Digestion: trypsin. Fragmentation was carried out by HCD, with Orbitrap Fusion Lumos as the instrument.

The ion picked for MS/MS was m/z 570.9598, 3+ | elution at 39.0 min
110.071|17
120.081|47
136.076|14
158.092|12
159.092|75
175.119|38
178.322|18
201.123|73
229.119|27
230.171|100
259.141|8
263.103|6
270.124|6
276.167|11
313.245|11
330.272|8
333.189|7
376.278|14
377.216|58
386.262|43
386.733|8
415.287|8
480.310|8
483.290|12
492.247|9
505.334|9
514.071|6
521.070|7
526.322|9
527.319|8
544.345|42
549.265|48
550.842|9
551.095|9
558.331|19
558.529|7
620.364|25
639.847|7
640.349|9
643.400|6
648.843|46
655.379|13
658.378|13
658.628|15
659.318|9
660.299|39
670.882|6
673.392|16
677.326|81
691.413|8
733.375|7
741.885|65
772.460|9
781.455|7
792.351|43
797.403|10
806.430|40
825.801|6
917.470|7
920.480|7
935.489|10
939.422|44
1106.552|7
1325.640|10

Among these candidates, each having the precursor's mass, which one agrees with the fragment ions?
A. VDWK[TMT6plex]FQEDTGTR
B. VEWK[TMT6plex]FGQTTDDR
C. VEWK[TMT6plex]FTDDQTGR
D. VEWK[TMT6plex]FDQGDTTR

VEWK[TMT6plex]FDQGDTTR, option D.

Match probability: 0.99
Annotation: 120.081 immonium F, 158.092 y1-17, 159.092 immonium W, 175.119 y1, 201.123 a2, 229.119 b2, 230.171 tag ion, 259.141 y2-17, 263.103 int. FD, 276.167 y2, 377.216 y3, 386.733 b4(2+), 492.247 y4, 505.334 int. K[TMT6plex]F, 544.345 int. WK[TMT6plex], 549.265 y5, 620.364 int. K[TMT6plex]FD, 648.843 y9(2+), 655.379 int. EWK[TMT6plex]-18, 659.318 y6-18, 660.299 y6-17, 673.392 int. EWK[TMT6plex], 677.326 y6, 691.413 int. WK[TMT6plex]F, 733.375 y10-17(2+), 741.885 y10(2+), 772.460 b4, 792.351 y7, 797.403 y11-18(2+), 939.422 y8